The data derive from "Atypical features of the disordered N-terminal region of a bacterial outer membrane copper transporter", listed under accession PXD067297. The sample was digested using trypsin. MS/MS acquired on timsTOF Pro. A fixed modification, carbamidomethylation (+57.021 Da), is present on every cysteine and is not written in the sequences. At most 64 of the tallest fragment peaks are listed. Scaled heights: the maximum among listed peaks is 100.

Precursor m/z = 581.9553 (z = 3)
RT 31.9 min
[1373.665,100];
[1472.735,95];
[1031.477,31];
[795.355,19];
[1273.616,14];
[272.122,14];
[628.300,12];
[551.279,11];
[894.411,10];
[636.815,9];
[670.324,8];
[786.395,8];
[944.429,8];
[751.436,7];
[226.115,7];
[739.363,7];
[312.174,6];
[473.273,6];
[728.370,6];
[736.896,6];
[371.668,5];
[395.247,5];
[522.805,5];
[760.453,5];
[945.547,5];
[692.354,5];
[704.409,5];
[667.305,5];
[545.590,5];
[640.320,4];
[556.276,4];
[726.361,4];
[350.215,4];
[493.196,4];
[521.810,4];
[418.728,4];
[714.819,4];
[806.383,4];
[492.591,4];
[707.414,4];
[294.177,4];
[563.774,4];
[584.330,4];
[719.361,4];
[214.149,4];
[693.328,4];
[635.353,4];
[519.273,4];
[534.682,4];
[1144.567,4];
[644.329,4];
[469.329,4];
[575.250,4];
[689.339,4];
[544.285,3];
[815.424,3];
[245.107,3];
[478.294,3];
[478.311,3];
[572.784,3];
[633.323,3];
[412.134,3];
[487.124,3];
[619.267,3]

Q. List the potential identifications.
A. DGVVTQLHVEDAGQ[Deamidated]FK, 95%

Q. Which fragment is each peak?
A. 272.122 -> b3, 294.177 -> y2, 551.279 -> y5, 563.774 -> y10-H2O 2+, 572.784 -> y10 2+, 628.300 -> y11-NH3 2+, 636.815 -> y11 2+, 728.370 -> y13-NH3 2+, 786.395 -> y14 2+, 795.355 -> y7, 894.411 -> y8, 1031.477 -> y9, 1144.567 -> y10, 1373.665 -> y12, 1472.735 -> y13

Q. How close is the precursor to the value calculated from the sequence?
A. The theoretical m/z is 581.9565, which gives an error of -2.0 ppm.

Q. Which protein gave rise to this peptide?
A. Glutathione-dependent peroxiredoxin (CCNA_03505, A0A0H3CD91), residues 134 to 149.

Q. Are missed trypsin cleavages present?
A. None.

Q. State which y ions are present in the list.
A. y2, y5, y7, y8, y9, y10, y11, y12, y13 and y14.